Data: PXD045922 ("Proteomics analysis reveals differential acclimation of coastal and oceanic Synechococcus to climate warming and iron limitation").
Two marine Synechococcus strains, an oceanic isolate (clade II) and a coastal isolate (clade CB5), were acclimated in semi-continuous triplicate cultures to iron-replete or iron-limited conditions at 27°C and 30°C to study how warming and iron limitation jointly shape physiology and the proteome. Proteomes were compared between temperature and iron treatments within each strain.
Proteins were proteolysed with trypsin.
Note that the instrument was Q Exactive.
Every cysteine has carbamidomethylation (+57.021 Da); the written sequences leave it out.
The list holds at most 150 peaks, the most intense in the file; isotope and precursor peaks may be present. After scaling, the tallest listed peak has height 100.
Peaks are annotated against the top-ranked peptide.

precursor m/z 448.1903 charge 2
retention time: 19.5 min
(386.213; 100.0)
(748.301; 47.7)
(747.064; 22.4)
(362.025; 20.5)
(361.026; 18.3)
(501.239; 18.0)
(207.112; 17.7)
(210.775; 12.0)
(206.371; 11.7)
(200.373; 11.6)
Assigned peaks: 386.213 (y4), 501.239 (y5), 748.301 (y7), 207.112 (a2)
Best candidate: FSCDGPGR [0.90]
Precursor error: +0.7 ppm; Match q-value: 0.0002